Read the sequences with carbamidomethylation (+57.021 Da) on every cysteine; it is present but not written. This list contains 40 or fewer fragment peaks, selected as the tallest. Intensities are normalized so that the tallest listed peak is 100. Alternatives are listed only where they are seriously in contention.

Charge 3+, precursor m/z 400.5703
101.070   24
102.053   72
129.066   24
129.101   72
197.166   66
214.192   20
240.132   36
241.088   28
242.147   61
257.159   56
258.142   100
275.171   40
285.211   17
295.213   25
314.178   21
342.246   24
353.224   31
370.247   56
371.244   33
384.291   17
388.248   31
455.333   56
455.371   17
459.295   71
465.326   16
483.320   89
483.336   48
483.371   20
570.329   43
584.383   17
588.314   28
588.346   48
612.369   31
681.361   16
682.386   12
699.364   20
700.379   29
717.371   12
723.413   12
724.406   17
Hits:
1. KLAGLEEALQK, probability 0.99
Formula: C53H94N14O17; Calculated mass: 1198.6921 Da; Precursor mass error: -2.6 ppm; Residues whose order the peaks leave open: K1-G4, A8-L9, Q10-K11
Matched peaks:
| m/z | ion |
|---|---|
| 275.171 | y2 +QK |
| 459.295 | y4 +AL |
| 588.346 | y5 +E |
| 717.371 | y6 +E |
| 370.247 | b4 |
| 483.336 | b5 +L |
| 612.369 | b6 +E |
| 257.159 | y2-H2O |
| 258.142 | y2-NH3 |
| 570.329 | y5-H2O |
| 699.364 | y6-H2O |
| 295.213 | b3-H2O |
| 353.224 | b4-NH3 |
| 465.326 | b5-H2O |
| 723.413 | b7-H2O |
| 214.192 | a2 |
| 455.333 | a5 |
| 584.383 | a6 |
| 101.070 | immonium Q |

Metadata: The peptides come from proteins digested with trypsin. Data acquired on TripleTOF 5600.